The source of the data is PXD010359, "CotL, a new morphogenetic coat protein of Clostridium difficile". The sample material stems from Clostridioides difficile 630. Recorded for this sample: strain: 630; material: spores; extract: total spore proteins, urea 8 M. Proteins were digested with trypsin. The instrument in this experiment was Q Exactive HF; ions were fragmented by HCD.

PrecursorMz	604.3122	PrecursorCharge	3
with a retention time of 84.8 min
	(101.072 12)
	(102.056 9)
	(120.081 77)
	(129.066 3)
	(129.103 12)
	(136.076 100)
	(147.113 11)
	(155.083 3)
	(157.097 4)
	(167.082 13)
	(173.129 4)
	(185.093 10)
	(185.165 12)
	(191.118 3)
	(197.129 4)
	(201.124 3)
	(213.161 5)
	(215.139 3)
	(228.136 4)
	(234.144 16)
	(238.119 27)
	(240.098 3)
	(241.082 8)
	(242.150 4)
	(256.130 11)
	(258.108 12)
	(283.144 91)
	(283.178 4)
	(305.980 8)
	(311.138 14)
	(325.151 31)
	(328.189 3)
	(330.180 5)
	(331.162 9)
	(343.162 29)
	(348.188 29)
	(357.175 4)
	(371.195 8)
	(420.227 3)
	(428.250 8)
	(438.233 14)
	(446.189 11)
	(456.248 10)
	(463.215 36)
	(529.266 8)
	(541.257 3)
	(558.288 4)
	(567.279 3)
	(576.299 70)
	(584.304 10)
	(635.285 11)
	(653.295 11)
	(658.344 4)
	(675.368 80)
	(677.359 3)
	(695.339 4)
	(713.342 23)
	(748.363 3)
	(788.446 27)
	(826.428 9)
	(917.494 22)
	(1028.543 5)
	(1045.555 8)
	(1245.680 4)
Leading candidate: FYPSASIQEIVLDNSK (prob. 0.99)
Chemical formula: C82H127N19O27; Theoretical neutral mass: 1809.9149 Da; Matched intensity: 84%; Bond coverage: 12 of 15; Stretches of unproven order: F1-Y2, P3-A5
Peak annotations: imm Y 136.076, a2 283.144, y6 675.368, imm F 120.081, y5 576.299, y4 463.215, y3 348.188, internal LDN 343.162, y7 788.446, internal PSA-H2O 238.119, y8 917.494, y2 234.144, b2 311.138, internal PS-H2O 167.082, y1-H2O 129.103, internal QE 258.108, imm Q 101.072, internal IV-CO 185.165, y4-NH3 446.189, internal PSA 256.130, b6-H2O 635.285, y1 147.113, b6 653.295, internal PS 185.093, internal PSASI 456.248, internal PSASIQ 584.304, y3-NH3 331.162, imm E 102.056, y9 1045.555, internal IQE 371.195, y3-H2O 330.180, internal IV 213.161, internal PS-CO 157.097, y5-H2O 558.288, internal IQ 242.150, internal SI-CO 173.129, y11 1245.680, y6-NH3 658.344, b7-H2O 748.363, internal VLD 328.189, internal QE-H2O 240.098, internal SI 201.124